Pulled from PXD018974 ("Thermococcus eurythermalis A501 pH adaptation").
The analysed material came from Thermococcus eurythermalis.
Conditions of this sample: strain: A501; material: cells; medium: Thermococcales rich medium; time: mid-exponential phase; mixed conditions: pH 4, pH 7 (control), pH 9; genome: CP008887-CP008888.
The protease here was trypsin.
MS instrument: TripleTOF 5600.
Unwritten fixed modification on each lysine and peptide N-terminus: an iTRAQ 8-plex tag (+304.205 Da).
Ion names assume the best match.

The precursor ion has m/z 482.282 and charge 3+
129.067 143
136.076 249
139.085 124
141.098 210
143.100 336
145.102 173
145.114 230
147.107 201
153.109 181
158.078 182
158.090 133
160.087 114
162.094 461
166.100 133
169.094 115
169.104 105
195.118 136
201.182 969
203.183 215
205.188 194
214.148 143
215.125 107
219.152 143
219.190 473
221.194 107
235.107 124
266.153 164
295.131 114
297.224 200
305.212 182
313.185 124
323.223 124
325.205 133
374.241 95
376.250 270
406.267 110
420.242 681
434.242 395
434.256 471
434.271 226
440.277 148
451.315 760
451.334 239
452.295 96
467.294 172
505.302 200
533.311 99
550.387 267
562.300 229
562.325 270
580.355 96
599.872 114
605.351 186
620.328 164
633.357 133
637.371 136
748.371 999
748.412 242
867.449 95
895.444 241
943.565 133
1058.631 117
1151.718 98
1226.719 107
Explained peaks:
  451.315 y1
  550.387 y2
  434.256 b1
  505.302 b2
  562.325 b3
  633.357 b4
  748.371 b5
  895.444 b6
  406.267 a1
  605.351 a4
  867.449 a6
  305.212 whole tag
Possible sequences: {"EAGADFVK": "fairly high, 90%"}
Molecular formula: C51[13C]14H105N15[15N]2O19
Backbone bonds with an ion: 7 of 7
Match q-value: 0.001
From protein: Deoxyribose-phosphate aldolase (deoC, A0A097QRW8)
Location: 151-158
Protein's organism: Thermococcus eurythermalis
Neutral mass: 1443.824 Da